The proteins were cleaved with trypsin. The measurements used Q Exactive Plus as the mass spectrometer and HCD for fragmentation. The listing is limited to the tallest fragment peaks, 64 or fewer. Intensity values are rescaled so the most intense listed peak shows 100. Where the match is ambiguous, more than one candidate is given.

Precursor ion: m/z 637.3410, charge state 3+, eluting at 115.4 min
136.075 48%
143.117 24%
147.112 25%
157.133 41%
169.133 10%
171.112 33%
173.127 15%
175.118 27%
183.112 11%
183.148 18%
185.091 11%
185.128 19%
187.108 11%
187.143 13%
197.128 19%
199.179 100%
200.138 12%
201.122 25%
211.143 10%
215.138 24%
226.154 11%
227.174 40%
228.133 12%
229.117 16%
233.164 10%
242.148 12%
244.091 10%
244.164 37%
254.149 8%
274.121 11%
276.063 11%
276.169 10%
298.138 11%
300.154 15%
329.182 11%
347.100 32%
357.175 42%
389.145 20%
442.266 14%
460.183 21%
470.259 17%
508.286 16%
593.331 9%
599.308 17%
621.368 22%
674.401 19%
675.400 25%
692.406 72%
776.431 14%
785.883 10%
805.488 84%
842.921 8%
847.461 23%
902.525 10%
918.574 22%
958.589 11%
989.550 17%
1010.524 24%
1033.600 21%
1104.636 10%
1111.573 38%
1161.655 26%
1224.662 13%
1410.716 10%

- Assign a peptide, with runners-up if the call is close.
  LILC(cam)DALTYAEQFKPK (confident, 99%)

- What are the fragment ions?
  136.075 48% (immonium Y)
143.117 24% (?)
147.112 25% (y1)
157.133 41% (?)
169.133 10% (?)
171.112 33% (?)
173.127 15% (?)
175.118 27% (?)
183.112 11% (?)
183.148 18% (?)
185.091 11% (?)
185.128 19% (?)
187.108 11% (?)
187.143 13% (?)
197.128 19% (?)
199.179 100% (a2)
200.138 12% (?)
201.122 25% (?)
211.143 10% (?)
215.138 24% (?)
226.154 11% (y2-H2O)
227.174 40% (b2)
228.133 12% (?)
229.117 16% (?)
233.164 10% (?)
242.148 12% (?)
244.091 10% (?)
244.164 37% (y2)
254.149 8% (?)
274.121 11% (?)
276.063 11% (?)
276.169 10% (?)
298.138 11% (?)
300.154 15% (DAL internal)
329.182 11% (?)
347.100 32% (C(cam)DA internal)
357.175 42% (?)
389.145 20% (LC(cam)D internal)
442.266 14% (?)
460.183 21% (LC(cam)DA internal)
470.259 17% (?)
508.286 16% (?)
593.331 9% (?)
599.308 17% (?)
621.368 22% (?)
674.401 19% (?)
675.400 25% (?)
692.406 72% (?)
776.431 14% (y6)
785.883 10% (y13++)
805.488 84% (?)
842.921 8% (?)
847.461 23% (y7)
902.525 10% (?)
918.574 22% (?)
958.589 11% (?)
989.550 17% (?)
1010.524 24% (y8)
1033.600 21% (?)
1104.636 10% (?)
1111.573 38% (y9)
1161.655 26% (?)
1224.662 13% (y10)
1410.716 10% (y12)
Probable second peptide in the scan: IGADLIALSFVR, 2+, precursor 637.88. Ions: b2 171.11, y1 175.12, b3 242.15, b4 357.18, b5 470.26, y4 508.29, y5 621.37, y6 692.41, y7 805.49, y8 918.57, y9 1033.60, y10 1104.64, y11 1161.66